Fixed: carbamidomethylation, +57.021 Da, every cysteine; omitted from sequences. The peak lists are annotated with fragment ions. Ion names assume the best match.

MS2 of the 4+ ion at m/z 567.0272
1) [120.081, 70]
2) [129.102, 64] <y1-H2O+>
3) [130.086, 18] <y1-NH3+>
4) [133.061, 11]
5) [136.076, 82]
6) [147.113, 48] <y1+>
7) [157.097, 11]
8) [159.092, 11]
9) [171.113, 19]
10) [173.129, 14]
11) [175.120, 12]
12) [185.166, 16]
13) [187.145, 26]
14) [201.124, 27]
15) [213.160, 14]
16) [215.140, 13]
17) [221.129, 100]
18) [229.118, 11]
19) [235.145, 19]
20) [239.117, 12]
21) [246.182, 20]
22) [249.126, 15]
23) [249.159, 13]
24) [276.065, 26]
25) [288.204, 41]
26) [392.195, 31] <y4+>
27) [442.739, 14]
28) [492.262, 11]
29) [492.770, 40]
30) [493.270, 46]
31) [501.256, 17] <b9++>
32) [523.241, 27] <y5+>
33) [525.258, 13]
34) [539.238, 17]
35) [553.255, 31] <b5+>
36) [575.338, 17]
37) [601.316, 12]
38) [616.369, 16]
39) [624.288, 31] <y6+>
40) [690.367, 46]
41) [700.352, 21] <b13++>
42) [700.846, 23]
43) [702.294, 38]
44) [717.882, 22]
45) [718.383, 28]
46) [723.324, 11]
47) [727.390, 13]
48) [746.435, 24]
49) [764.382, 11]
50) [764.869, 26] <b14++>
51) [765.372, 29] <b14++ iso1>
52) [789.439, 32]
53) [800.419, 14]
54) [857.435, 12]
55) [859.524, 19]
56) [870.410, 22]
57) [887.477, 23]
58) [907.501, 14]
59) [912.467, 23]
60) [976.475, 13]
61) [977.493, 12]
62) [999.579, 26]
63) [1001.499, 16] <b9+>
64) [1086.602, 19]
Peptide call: MGQHVPTLHPTAEELTMGGMK
Probability correct: 90%
Modified residues: none
Formula: C96H157N27O30S3
Theoretical neutral mass: 2264.0752 Da
Precursor mass error: +2.0 ppm

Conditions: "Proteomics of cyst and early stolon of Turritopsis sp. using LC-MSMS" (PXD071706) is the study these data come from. Conditions of this sample: organism: Turritopsis sp; material: cyst; treatment: mechanical injury. The enzyme used for digestion was trypsin. Data were collected with HCD fragmentation on LTQ Orbitrap.